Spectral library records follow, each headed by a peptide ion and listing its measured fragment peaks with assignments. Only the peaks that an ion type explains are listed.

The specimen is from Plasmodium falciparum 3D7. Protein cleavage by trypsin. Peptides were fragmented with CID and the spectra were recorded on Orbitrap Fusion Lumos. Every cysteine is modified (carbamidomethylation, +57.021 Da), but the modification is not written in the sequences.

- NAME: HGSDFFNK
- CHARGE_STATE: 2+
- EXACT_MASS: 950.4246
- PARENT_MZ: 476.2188
147.113/82 [y1]
195.088/435 [b2]
244.129/213 [y2-17]
261.155/361 [y2]
379.135/159 [b4-18]
397.147/999 [b4]
408.225/161 [y3]
516.219/63 [a5]
526.204/100 [b5-18]
544.215/544 [b5]
555.292/816 [y4]
663.291/147 [a6]
670.315/81 [y5]
673.271/250 [b6-18]
691.284/832 [b6]
757.356/314 [y6]
788.303/150 [b7-17]
796.371/64 [y7-18]
805.327/400 [b7]
814.373/900 [y7]
Confidence: 99%

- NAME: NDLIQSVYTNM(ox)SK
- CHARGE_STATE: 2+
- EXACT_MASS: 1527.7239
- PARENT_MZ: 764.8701
326.134/56 [b3-17]
343.162/686 [b3]
456.247/317 [b4]
495.225/171 [y4]
584.306/120 [b5]
596.270/321 [y5]
671.338/91 [b6]
695.337/569 [y6-64]
858.402/248 [y7]
933.479/77 [b8]
945.435/812 [y8]
1034.518/61 [b9]
1055.480/52 [y9-18]
1056.468/122 [y9-17]
1073.494/999 [y9]
1186.576/241 [y10]
Confidence: 98%

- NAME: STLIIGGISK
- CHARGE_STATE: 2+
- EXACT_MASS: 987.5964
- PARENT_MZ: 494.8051
161.092/27 [a2]
189.087/81 [b2]
199.182/29 [LI-28 internal]
227.176/22 [LI internal]
234.145/62 [y2]
284.161/383 [b3-18]
302.171/130 [b3]
387.260/115 [a4]
397.245/69 [b4-18]
400.766/263 [y8^2]
404.251/110 [y4]
415.255/411 [b4]
451.290/22 [y9^2]
461.272/716 [y5]
510.328/46 [b5-18]
528.339/218 [b5]
574.356/999 [y6]
585.359/52 [b6]
687.440/591 [y7]
755.466/54 [b8]
800.524/447 [y8]
Confidence: 99%